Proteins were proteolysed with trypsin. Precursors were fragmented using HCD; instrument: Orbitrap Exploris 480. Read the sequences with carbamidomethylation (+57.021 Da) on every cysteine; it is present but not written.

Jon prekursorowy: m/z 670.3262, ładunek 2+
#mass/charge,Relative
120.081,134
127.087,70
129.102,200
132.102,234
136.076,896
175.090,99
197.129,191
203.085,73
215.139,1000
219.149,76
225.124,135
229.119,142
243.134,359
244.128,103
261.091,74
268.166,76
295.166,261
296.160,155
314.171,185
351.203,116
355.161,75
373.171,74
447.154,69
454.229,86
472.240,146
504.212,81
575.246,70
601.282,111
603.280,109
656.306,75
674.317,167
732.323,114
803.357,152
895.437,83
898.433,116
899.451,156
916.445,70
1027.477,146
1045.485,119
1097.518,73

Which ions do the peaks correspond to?
- y1, 132.102
- y2, 295.166
- y7, 895.437
- y9, 1097.518
- b2, 243.134
- b3, 314.171
- b8, 916.445
- b9, 1045.485
- b2-H2O, 225.124
- b3-H2O, 296.160
- b8-H2O, 898.433
- b9-H2O, 1027.477
- a2, 215.139
- internal AM-CO, 175.090
- internal AM, 203.085
- internal VE, 229.119
- internal DK, 244.128
- internal ME, 261.091
- internal EDK-H2O, 355.161
- internal EDK, 373.171
- internal AMED, 447.154
- internal EDKV, 472.240
- internal MEDK, 504.212
- Y immonium, 136.076

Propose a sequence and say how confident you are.
ELAMEDKVEYL, probability 99%

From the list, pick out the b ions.
b2, b3, b8 and b9.

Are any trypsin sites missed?
Yes: after K7 (1 in all).

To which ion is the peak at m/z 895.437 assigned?
The signal at m/z 895.437 is annotated y7: the last 7 residues (EDKVEYL), charge 1+.

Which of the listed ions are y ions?
y1, y2, y7 and y9.